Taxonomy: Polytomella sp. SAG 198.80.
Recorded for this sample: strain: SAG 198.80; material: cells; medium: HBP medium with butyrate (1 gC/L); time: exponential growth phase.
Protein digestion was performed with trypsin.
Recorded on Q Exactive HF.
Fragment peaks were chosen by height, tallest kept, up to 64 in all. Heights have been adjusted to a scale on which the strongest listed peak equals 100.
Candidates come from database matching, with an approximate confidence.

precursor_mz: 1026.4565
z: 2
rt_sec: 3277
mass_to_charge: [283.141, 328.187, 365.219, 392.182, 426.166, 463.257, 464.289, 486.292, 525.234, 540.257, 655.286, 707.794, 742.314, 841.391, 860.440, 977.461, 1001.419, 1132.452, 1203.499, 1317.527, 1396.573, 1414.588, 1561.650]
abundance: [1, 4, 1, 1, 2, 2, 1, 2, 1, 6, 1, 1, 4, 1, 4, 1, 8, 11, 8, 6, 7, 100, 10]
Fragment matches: 540.257 (y4), 655.286 (y5), 742.314 (y6), 841.391 (y7), 1001.419 (y8), 1132.452 (y9), 1203.499 (y10), 1317.527 (y11), 1414.588 (y12), 707.794 (y12++), 1561.650 (y13), 328.187 (b3), 1396.573 (y12-H2O), 283.141 (internal PNA), 392.182 (internal LDY), 426.166 (internal DYF)
Leading candidate: VLDYFPNAMC[+57.0215]VSDFMSR 0.99
Modified residues: carbamidomethylation on C10; Formula: C90H134N22O27S3; Calculated mass: 2050.8951 Da; Error: +1.6 ppm; Cleavages seen: 11 of 16; Observed mass: 2050.898 Da; Stretches of unproven order: V1-D3, F14-R17